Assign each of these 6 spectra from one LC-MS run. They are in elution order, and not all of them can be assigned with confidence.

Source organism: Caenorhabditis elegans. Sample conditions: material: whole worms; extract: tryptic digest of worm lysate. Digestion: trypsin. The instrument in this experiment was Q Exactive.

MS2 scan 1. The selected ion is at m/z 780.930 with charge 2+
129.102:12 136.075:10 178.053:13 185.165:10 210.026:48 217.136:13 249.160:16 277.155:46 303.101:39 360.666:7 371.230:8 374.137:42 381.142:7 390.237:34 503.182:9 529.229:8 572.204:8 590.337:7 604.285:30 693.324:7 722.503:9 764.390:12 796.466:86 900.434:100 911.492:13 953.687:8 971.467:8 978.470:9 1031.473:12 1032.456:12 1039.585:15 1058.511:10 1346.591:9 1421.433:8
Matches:
1) YLLMKDPQSPVIR with an M+1 precursor (strong)
Calculated mass: 1558.8541 Da
Precursor neutral mass: 1559.845 Da (M+1 peak)
Residues whose order the peaks leave open: Y1-L2, P7-R13
Fragment annotation: 136.075 -> immonium Y; 249.160 -> a2; 277.155 -> b2; 390.237 -> b3; 796.466 -> y7; 911.492 -> y8; 1039.585 -> y9

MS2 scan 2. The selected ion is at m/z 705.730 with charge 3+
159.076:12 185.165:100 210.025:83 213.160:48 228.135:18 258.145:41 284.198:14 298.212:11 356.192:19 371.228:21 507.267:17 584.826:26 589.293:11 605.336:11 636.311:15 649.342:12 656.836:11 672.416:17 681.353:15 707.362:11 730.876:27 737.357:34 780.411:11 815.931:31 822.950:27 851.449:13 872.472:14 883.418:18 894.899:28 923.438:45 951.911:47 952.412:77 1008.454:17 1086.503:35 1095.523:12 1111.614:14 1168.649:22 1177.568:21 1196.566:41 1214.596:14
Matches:
1) SAVLIAVYEGPNEVAAQVRK with an M+1 precursor (very strong)
Calculated mass: 2113.1532 Da
Precursor neutral mass: 2114.168 Da (M+1 peak)
Residues whose order the peaks leave open: S1-A2, P11-V14, A15-K20
Fragment annotation: 159.076 -> b2; 258.145 -> b3; 284.198 -> int(AVL); 298.212 -> int(LIA); 371.228 -> b4; 584.826 -> y11++; 649.342 -> y12++; 672.416 -> y6; 730.876 -> y13++; 780.411 -> y14++; 815.931 -> y15++; 872.472 -> y16++; 1111.614 -> y10; 1168.649 -> y11

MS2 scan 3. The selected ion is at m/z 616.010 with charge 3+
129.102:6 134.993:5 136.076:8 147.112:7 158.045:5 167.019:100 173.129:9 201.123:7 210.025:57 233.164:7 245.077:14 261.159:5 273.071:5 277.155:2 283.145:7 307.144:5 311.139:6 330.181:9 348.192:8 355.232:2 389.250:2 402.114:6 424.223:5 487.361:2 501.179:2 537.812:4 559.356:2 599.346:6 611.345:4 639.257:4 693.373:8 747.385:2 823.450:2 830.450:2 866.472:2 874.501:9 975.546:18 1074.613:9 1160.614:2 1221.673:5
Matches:
1) LSFLYFVTGNTDKLVK with an M+1 precursor (very strong)
Calculated mass: 1844.0084 Da
Precursor neutral mass: 1845.008 Da (M+1 peak)
Residues whose order the peaks leave open: L4-Y5, G9-D12, K13-V15
Fragment annotation: 129.102 -> y1-H2O; 136.076 -> immonium Y; 147.112 -> y1; 173.129 -> a2; 201.123 -> b2; 330.181 -> b3-H2O; 348.192 -> b3; 424.223 -> int(FLY); 487.361 -> y4; 537.812 -> y10++; 611.345 -> y11++; 866.472 -> y15++; 874.501 -> y8; 975.546 -> y9; 1074.613 -> y10; 1221.673 -> y11

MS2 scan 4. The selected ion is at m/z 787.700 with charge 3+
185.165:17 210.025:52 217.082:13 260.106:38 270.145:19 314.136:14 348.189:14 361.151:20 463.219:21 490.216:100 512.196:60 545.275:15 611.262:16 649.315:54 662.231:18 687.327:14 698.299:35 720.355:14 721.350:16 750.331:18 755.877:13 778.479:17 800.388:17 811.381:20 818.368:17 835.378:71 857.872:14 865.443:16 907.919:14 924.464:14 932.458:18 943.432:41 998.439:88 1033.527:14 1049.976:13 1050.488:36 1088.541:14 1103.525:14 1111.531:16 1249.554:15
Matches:
1) LVDTEEIGMN[Deamidated]FLYDASVDNSK (weak)
2) LVDTEEIGMNFLYDASVDNSK with an M+1 precursor (weak)
Precursor neutral mass: 2360.078 Da
Fragment annotation (first sequence): 185.165 -> a2; 348.189 -> y3; 463.219 -> y4; 649.315 -> y6; 687.327 -> b6; 720.355 -> y7; 800.388 -> b7; 818.368 -> y8-NH3; 835.378 -> y8; 998.439 -> y9; 1111.531 -> y10

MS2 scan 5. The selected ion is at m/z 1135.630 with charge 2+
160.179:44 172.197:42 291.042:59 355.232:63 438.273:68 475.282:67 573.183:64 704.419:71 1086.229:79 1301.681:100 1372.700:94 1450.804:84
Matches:
1) QLLTLSLQAPDSWIVEAVSAK with an M+1 precursor (weak)
Precursor neutral mass: 2269.245 Da (M+1 peak)
Fragment annotation: 355.232 -> b3; 438.273 -> b4-H2O; 475.282 -> y5; 1301.681 -> y12; 1372.700 -> y13

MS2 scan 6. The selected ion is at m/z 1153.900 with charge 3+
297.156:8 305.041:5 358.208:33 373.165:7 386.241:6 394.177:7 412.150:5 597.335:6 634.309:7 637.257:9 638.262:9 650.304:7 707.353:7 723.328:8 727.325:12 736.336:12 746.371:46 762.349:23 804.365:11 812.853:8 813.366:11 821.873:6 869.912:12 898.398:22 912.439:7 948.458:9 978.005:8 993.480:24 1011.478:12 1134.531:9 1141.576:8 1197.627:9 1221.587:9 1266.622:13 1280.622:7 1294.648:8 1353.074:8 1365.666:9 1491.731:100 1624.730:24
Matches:
1) IGSYQWYLNDETATILVPGAPVESFYWPGGK with an M+1 precursor (weak)
Precursor neutral mass: 3458.678 Da (M+1 peak)
Fragment annotation: 358.208 -> y4; 707.353 -> y6; 746.371 -> y14++; 898.398 -> b7; 993.480 -> b8-H2O; 1011.478 -> b8; 1266.622 -> y11; 1491.731 -> y14; 1624.730 -> b14-H2O